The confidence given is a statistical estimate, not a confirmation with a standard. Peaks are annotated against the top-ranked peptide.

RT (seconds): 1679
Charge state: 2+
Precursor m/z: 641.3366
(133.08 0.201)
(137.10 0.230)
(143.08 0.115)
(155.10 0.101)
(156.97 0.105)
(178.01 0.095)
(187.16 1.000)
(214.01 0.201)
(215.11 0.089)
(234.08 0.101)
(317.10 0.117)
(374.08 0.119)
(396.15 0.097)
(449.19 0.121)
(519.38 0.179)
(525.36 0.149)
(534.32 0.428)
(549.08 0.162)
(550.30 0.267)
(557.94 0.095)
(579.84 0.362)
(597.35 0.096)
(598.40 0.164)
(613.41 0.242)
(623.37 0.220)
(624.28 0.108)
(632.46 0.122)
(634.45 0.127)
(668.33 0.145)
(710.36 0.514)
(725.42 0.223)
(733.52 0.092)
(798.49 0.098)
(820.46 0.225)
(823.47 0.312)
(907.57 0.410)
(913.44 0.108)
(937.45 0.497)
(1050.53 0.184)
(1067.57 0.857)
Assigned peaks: 155.10 (y1); 519.38 (y4); 634.45 (y5); 733.52 (y6); 820.46 (y7); 907.57 (y8); 1067.57 (y9); 534.32 (y9++); 137.10 (y1-H2O); 1050.53 (y9-NH3); 187.16 (a2); 632.46 (p-H2O++)
Plausible peptides: {"TIC[Carbamidomethyl]SSVDK[Label:13C(6)15N(2)]LDK[Label:13C(6)15N(2)]": "confident"}
Modifications: carbamidomethylation on C3, a heavy SILAC label on K8 and a heavy SILAC label on K11; Backbone bonds with an ion: 7 of 10; Protein: Histidine--tRNA ligase, cytoplasmic (HARS1, P12081); Protein positions: 233-243; Taxon: Homo sapiens; Precursor neutral mass: 1280.659 Da; Residues the ladder does not order: T1-I2, K8-D10

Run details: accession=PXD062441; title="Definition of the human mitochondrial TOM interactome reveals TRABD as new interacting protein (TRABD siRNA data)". The sample was sourced from Homo sapiens. Sample conditions: strain: HEK293 Flp-In T-REx; material: whole cell lysate; medium: SILAC DMEM high glucose with 10% dialyzed FBS; time: 72 h after siRNA transfection; silac mix: TRABD siRNA versus non-targeting siRNA. Enzyme: trypsin. The spectra come from Orbitrap Ascend, and fragmentation was by HCD. Fragment m/z values are accurate only to about 0.5.